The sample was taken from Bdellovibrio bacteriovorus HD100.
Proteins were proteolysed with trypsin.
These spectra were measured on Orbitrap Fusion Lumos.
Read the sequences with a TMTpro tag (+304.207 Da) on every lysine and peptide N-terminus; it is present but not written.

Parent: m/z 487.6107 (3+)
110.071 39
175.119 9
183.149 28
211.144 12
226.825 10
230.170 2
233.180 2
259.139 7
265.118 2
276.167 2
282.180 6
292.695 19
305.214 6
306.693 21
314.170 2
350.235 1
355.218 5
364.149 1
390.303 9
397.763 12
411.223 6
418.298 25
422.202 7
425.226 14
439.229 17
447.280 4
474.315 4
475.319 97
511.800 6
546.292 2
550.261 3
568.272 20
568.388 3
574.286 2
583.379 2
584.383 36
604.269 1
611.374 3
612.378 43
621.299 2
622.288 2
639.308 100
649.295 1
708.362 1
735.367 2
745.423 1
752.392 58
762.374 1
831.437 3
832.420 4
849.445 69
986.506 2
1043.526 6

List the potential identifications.
1. LGHPLAEYTR (prob. 99%)

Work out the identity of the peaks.
639.308 (y(5)), 475.319 (b(2)), 849.445 (y(7)), 752.392 (y(6)), 612.378 (b(3)), 110.071 (H immonium), 584.383 (a(3)), 183.149 (internal PL-CO), 418.298 (b(1)), 306.693 (b(3)++), 568.272 (y(4)), 439.229 (y(3)), 425.226 (y(7)++), 211.144 (internal PL), 175.119 (y(1)), 390.303 (a(1)), 259.139 (y(2)-NH3), 422.202 (y(3)-NH3), 411.223 (internal PLAE), 305.214 (cleaved tag), 1043.526 (y(9)), 282.180 (internal PLA), 511.800 (b(7)++), 355.218 (b(4)++), 447.280 (b(6)++), 832.420 (y(7)-NH3), 550.261 (y(4)-H2O), 831.437 (y(7)-H2O), 621.299 (y(5)-H2O), 314.170 (internal LAE), 276.167 (y(2)), 986.506 (y(8)), 574.286 (internal PLAEY), 622.288 (y(5)-NH3), 265.118 (internal YT), 735.367 (y(6)-NH3), 364.149 (internal AEY)

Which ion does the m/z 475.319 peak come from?
It is b(2) at m/z 475.319: the first 2 residues (LG), charge 1+.

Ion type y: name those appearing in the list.
y1, y2, y3, y4, y5, y6, y7, y8 and y9.